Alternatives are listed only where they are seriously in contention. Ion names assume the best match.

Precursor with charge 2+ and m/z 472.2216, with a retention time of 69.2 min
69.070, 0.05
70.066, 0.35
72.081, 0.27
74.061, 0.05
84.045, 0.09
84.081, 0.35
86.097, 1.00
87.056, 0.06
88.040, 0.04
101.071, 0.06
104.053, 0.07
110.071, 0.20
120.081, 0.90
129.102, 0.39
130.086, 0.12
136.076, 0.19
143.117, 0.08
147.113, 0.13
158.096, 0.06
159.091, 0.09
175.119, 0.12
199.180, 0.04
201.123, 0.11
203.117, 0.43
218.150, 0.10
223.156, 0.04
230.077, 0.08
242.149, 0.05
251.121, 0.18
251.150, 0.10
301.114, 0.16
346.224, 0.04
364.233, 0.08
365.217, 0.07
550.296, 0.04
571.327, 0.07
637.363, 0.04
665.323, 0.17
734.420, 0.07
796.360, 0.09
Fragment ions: y1 +K 147.113 | y2 +A 218.150 | y3 +F 365.217 | y5 +NA 550.296 | y6 +D 665.323 | y7 +M 796.360 | y1-H2O 129.102 | y1-NH3 130.086 | y2-NH3 201.123 | a2 251.121 | internal DNA 301.114 | K-NH3 immonium 84.081 | N immonium 87.056 | D immonium 88.040 | M immonium 104.053 | F immonium 120.081
Ranked matches:
* FMDNAFAK [99%]
Calculated monoisotopic mass: 942.4269 Da
Precursor mass error: +1.8 ppm
Share of listed intensity explained: 45%
From protein: Gamma-soluble NSF attachment protein (MEDL_6358, A0A8S3QAW8)
Protein positions: 290-297
Organism: Mytilus edulis
Measured neutral mass: 942.429 Da
Stretches of unproven order: N4-A5

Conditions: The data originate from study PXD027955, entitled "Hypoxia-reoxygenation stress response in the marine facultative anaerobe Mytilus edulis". Biological source: Mytilus edulis. The proteins were cleaved with trypsin. Instrument: Q Exactive.